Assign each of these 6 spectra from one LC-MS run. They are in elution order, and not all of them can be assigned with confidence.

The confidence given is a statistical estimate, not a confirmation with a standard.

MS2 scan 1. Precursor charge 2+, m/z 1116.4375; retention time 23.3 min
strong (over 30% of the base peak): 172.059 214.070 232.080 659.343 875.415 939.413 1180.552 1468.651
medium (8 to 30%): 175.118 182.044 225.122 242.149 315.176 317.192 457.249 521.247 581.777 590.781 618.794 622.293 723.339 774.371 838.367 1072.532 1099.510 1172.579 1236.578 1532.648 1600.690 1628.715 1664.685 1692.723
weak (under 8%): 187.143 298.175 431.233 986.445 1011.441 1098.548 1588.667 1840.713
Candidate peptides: unknown

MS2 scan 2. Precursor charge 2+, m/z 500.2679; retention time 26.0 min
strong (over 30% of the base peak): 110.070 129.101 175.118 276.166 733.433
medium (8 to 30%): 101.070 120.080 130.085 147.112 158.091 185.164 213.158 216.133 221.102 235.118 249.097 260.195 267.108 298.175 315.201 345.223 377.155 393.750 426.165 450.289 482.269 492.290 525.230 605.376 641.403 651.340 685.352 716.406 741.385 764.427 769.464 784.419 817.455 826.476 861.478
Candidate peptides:
1. EHQIFGIR, strong
Calculated monoisotopic mass: 998.5298 Da | Mass error: -8.5 ppm
Explained peaks:
imm(Q)	101.070
imm(H)	110.070
imm(F)	120.080
y(1)-NH3	158.091
y(1)	175.118
b(2)-H2O	249.097
b(2)	267.108
y(3)	345.223
b(3)-H2O	377.155
y(4)	492.290
y(5)	605.376
y(6)-NH3	716.406
y(6)	733.433

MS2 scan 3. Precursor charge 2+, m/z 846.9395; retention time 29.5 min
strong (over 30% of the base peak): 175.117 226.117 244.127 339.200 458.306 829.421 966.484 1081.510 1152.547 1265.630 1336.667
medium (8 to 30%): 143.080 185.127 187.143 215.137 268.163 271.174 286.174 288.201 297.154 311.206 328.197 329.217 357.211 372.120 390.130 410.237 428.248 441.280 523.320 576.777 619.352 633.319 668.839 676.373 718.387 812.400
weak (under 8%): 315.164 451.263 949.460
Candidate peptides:
1. VGSIAGC(+57.02)M(+15.99)VTDGKILR, moderate
Explained peaks:
y(1)	175.117
b(3)-H2O	226.117
b(3)	244.127
y(2)-NH3	271.174
y(2)	288.201
a(4)	329.217
b(4)-H2O	339.200
b(4)	357.211
b(5)-H2O	410.237
b(5)	428.248
y(11)^2+	633.319
y(12)^2+	668.839
y(11)	1265.630
y(12)	1336.667

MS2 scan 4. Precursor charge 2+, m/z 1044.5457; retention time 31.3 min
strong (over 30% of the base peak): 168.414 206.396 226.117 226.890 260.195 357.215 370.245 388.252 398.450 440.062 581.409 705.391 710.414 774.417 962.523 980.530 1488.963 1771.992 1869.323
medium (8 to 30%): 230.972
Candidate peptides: unassigned

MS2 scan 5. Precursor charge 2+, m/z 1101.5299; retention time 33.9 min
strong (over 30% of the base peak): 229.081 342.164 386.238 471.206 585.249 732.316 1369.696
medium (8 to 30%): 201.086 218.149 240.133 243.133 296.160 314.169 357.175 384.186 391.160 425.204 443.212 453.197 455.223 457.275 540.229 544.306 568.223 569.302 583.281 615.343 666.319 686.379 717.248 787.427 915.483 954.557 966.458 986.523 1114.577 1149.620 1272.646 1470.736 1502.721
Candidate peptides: not identified

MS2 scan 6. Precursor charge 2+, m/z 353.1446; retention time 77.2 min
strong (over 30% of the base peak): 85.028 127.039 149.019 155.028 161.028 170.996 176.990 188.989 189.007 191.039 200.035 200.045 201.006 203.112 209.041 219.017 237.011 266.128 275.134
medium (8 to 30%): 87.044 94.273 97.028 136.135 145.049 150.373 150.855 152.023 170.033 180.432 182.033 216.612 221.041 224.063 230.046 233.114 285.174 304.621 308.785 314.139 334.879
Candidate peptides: none found

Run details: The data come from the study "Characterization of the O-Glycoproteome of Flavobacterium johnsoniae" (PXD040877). Source organism: Flavobacterium johnsoniae UW101. Experimental condition: strain: UW101; material: soluble fraction; extract: SDS-PAGE gel bands, trypsin digest. Peptides were produced with trypsin as the protease. MS used: Orbitrap Fusion Lumos.